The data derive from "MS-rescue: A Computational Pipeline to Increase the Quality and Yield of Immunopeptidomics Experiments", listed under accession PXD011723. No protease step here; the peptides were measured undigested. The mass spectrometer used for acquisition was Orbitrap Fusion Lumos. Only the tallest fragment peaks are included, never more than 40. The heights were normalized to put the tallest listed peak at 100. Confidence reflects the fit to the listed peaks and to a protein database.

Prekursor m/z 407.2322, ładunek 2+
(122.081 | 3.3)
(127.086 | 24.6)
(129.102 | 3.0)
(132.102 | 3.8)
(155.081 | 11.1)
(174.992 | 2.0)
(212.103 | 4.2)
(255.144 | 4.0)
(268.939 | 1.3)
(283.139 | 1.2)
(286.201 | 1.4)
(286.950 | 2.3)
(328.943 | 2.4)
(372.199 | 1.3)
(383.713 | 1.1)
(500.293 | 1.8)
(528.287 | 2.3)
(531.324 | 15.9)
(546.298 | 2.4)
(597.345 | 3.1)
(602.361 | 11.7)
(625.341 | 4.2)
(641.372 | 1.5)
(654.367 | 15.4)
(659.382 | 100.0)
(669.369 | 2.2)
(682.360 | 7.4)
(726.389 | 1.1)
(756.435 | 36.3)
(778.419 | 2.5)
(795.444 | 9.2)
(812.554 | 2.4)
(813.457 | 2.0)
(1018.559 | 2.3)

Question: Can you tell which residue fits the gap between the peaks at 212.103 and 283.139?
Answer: A gap of 71.036 fits alanine (A), residue mass 71.037.

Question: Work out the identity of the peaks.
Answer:
| m/z | ion |
|---|---|
| 132.102 | y1 +L |
| 531.324 | y5 |
| 602.361 | y6 +A |
| 659.382 | y7 +G |
| 756.435 | y8 +P |
| 155.081 | b2 +GP |
| 212.103 | b3 +G |
| 283.139 | b4 +A |
| 682.360 | b8 |
| 641.372 | y7-18 |
| 127.086 | a2 |
| 255.144 | a4 |
| 654.367 | a8 |
| 813.457 | parent |
| 372.199 | GASR internal |

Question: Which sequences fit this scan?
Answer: GPGASRGVL
Reliability: 98%
Could also be: none in contention